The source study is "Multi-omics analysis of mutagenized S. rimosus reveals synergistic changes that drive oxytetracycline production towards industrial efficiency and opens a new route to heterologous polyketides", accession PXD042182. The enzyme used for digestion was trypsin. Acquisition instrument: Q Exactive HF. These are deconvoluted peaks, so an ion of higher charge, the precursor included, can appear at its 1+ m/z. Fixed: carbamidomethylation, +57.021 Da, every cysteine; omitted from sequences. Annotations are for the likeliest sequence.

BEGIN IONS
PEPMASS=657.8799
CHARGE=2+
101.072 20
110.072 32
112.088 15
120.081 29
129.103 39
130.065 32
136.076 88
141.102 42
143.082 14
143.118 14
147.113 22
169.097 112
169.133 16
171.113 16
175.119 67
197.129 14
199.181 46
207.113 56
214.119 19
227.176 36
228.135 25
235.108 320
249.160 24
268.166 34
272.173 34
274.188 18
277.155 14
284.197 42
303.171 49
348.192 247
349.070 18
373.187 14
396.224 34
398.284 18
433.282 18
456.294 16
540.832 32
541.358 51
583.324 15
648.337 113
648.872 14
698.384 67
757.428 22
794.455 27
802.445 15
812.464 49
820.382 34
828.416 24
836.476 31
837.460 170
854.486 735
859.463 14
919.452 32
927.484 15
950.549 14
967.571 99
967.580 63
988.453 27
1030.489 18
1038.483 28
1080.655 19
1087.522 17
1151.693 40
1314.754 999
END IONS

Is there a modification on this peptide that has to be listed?
None to report.

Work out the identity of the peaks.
[(112.088, "imm R-NH3"), (136.076, "imm Y"), (175.119, "y1"), (199.181, "int. II-CO"), (207.113, "a2"), (227.176, "int. II"), (235.108, "b2"), (272.173, "y2"), (348.192, "b3"), (540.832, "y9^2"), (541.358, "y4"), (583.324, "int. PSELR"), (648.872, "p-H2O^2"), (757.428, "y6"), (836.476, "y7-H2O"), (837.460, "y7-NH3"), (854.486, "y7"), (950.549, "y8-NH3"), (967.571, "y8"), (1080.655, "y9"), (1151.693, "y10"), (1314.754, "p")]

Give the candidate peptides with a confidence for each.
- YAIIPSELRPR [0.99]

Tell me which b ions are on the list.
b2 and b3.

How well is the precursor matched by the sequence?
Theoretical m/z 657.8801; mass error -0.2 ppm.